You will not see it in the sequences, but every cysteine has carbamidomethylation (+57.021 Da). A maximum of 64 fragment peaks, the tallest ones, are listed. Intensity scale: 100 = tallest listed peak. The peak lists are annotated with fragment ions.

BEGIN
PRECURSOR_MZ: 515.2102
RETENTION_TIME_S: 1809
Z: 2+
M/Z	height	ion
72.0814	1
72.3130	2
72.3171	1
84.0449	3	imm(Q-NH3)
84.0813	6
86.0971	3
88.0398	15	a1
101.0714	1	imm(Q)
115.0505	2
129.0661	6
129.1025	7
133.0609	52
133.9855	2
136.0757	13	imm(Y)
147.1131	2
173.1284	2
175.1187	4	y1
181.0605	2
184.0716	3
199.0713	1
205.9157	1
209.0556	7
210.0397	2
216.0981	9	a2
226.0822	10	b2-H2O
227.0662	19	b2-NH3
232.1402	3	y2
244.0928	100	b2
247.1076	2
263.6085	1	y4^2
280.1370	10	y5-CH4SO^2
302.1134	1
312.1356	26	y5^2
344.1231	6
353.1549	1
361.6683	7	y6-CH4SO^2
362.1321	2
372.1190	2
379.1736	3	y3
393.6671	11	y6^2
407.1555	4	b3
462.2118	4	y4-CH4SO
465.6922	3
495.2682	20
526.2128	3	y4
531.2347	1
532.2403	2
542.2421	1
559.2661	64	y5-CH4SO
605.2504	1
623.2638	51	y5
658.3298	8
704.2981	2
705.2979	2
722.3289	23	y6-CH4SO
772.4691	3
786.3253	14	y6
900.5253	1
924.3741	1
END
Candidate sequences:
- DQYPM(ox)M(ox)GR	99%
Modifications: oxidation on M5 and oxidation on M6
Calculated mass: 1028.4056 Da
Precursor error: +0.3 ppm
Matched intensity: 71%
Cleavages seen: 6 of 7
Precursor neutral mass: 1028.406 Da

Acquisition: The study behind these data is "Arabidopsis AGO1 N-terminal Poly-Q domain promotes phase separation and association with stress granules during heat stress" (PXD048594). The biological material was derived from Arabidopsis thaliana. Sample details: material: seedlings, GFP immunoprecipitate. Enzyme: trypsin. Acquisition was done on Q Exactive Plus.